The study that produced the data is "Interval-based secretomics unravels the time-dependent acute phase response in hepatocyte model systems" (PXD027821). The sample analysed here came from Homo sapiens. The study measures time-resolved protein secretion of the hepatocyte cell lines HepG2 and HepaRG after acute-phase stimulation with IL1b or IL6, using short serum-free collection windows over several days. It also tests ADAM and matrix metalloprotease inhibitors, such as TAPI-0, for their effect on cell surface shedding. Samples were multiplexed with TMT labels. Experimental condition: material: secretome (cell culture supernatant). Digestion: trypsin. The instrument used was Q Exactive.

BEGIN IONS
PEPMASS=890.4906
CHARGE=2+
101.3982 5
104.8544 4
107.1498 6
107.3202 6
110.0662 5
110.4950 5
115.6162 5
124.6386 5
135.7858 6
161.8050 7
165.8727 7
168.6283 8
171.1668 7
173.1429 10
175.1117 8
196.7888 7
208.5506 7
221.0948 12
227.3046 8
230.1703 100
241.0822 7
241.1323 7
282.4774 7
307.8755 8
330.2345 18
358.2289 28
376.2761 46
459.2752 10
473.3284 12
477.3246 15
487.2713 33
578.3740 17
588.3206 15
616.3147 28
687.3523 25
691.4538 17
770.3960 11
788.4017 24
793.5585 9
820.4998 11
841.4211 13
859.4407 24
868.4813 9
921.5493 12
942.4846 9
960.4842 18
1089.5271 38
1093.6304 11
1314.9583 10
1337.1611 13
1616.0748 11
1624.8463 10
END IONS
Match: (tmt)-QEEATATELTTK(tmt)
Estimated confidence: firm
Lower-ranked matches: n/a
Modified residues: a TMT 6/10/11-plex tag on the N-terminus and a TMT 6/10/11-plex tag on K12
Chemical formula: C70[13C]8H132N16[15N]2O28
Precursor error: -0.1 ppm
Explained intensity: 68%
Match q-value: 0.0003
Observed mass: 1778.967 Da
Order taken from the database: none
Matched peaks:
- intact tag, 230.1703
- a_1, 330.2345
- b_1, 358.2289
- y_1, 376.2761
- a_2, 459.2752
- y_2, 477.3246
- b_2, 487.2713
- y_3, 578.3740
- a_3, 588.3206
- b_3, 616.3147
- b_4, 687.3523
- y_4, 691.4538
- b_5-H2O, 770.3960
- b_5, 788.4017
- y_5, 820.4998
- b_6-H2O, 841.4211
- b_6, 859.4407
- y_6, 921.5493
- b_7, 960.4842
- b_8, 1089.5271
- y_8, 1093.6304